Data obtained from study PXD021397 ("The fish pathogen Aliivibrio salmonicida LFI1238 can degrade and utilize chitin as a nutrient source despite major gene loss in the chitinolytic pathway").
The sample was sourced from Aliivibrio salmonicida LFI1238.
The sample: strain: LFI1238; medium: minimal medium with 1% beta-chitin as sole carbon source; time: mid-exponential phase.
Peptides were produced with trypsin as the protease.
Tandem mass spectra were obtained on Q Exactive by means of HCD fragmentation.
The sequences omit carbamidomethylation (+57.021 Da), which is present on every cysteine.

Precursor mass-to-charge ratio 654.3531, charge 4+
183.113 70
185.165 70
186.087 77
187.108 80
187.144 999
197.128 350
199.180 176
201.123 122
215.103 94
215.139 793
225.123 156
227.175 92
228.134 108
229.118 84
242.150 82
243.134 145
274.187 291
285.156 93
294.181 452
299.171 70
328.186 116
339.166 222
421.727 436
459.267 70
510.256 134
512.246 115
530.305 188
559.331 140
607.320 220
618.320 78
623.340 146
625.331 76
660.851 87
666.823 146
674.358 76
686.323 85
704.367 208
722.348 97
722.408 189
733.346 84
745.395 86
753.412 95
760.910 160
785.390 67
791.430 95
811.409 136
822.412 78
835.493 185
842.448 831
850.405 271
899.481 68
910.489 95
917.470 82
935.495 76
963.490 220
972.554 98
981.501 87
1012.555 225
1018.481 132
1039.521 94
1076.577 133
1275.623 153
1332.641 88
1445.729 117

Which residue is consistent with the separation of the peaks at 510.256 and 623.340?
The peaks are 113.084 apart, matching leucine or isoleucine (L/I) with residue mass 113.084.

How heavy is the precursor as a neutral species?
(m/z − 1.00728) × 4 = 2613.383 Da.

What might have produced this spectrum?
ELNPERELIISSFNHLVLSEFK (near certain)

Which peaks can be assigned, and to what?
- y2, 294.181
- y4, 510.256
- y5, 623.340
- y6, 722.408
- y7, 835.493
- y8, 972.554
- y11²⁺, 660.851
- y12²⁺, 704.367
- y13²⁺, 760.910
- y19³⁺, 753.412
- y20³⁺, 791.430
- b2, 243.134
- b8, 981.501
- b2-H2O, 225.123
- b3-H2O, 339.166
- b6-NH3, 722.348
- b7-H2O, 850.405
- b8-H2O, 963.490
- b9-H2O, 1076.577
- a2, 215.139
- int(PERE), 512.246
- int(PEREL), 625.331

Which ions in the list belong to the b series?
b2 and b8.